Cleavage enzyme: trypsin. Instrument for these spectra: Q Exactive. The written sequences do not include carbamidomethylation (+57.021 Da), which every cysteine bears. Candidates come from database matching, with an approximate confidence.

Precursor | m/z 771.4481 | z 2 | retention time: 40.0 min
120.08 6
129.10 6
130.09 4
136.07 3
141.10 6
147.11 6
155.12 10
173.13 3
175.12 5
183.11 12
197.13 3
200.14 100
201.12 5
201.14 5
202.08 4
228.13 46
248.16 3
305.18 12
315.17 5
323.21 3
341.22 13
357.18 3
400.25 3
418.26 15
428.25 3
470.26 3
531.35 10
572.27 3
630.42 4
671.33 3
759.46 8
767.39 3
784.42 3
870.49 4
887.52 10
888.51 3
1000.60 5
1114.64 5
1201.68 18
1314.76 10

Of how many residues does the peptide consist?
Length: 14 residues.

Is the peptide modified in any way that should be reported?
No modification to report.

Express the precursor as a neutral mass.
With 1.00728 as the proton mass, (m/z − 1.00728) × 2 = 1540.882 Da.

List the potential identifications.
* NILSNLQEVILGTK | confident, 99%

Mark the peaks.
200.14 = a(2)+; 228.13 = b(2)+; 1201.68 = y(11)+; 418.26 = y(4)+; 341.22 = b(3)+; 305.18 = y(3)+; 183.11 = int(LS-H2O); 1314.76 = y(12)+; 531.35 = y(5)+; 887.52 = y(8)+; 759.46 = y(7)+; 147.11 = y(1)+; 129.10 = y(1)-H2O+; 1000.60 = y(9)+; 1114.64 = y(10)+; 315.17 = int(LSN); 201.14 = a(2)+ 13C; 201.12 = int(LS); 630.42 = y(6)+; 130.09 = y(1)-NH3+; 870.49 = y(8)-NH3+; 202.08 = int(SN); 428.25 = b(4)+; 357.18 = int(QEV); 173.13 = int(LS-CO); 323.21 = b(3)-H2O+; 470.26 = int(LQEV); 400.25 = y(4)-H2O+; 248.16 = y(2)+

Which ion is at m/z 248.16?
m/z 248.16 is labelled y(2)+, which refers to the last 2 residues (TK), charge 1+.